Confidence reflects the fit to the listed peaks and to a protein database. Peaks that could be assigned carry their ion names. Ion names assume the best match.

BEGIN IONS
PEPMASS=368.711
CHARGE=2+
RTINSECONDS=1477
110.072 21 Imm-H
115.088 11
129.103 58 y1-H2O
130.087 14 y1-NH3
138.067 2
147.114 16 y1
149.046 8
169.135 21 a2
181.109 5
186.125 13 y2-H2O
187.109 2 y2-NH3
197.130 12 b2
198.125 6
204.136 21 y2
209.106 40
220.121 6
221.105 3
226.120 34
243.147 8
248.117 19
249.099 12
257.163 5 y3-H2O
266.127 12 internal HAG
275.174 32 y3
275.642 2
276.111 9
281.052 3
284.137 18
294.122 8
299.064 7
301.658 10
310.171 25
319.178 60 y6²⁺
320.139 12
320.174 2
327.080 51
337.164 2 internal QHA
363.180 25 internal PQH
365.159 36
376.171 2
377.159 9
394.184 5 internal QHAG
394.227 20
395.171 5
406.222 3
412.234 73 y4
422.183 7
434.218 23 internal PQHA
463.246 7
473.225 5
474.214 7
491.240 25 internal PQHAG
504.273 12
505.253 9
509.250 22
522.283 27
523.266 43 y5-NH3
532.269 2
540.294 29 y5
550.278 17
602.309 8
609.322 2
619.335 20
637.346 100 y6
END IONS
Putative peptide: VPQHAGK, 99%
PTMs: none | Elemental formula: C32H53N11O9 | Intensity explained: 54% | Bonds covered: 6 of 6 | Source protein: Bromodomain-containing protein 3 (BRD3, Q15059) | Position in protein: 298-304 | Stretches of unproven order: none

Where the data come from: Taxon: Homo sapiens. Peptides were fragmented with HCD.